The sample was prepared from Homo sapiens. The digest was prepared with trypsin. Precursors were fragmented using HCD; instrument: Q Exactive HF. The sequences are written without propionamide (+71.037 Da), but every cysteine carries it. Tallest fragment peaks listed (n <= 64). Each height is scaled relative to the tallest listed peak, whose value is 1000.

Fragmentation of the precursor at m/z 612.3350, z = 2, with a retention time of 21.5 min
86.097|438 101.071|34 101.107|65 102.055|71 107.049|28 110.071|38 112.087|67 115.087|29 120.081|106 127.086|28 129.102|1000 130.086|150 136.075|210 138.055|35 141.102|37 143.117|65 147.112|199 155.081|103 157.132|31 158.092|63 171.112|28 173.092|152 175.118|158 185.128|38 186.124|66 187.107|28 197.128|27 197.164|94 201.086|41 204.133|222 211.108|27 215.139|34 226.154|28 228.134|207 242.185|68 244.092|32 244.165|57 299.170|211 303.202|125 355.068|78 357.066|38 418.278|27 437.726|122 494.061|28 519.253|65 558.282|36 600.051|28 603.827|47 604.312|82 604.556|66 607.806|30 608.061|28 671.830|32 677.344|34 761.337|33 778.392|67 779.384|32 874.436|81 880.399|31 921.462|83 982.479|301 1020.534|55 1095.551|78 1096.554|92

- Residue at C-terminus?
  K = lysine.

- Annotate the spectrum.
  {"86.097": "imm(L/I)", "101.107": "a1", "102.055": "imm(E)", "120.081": "imm(F)", "129.102": "y1-18", "130.086": "y1-17", "147.112": "y1", "186.124": "y2-18", "187.107": "y2-17", "204.133": "y2", "242.185": "b2", "303.202": "y3", "677.344": "y7", "778.392": "y8", "921.462": "b9", "982.479": "y10", "1020.534": "b10", "1095.551": "y11", "1096.554": "y11 iso1"}

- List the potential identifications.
  1. KIGFTGSTEVGK, probability 0.99

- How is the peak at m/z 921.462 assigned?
  The peak at m/z 921.462 is b9: the first 9 residues (KIGFTGSTE), charge 1+.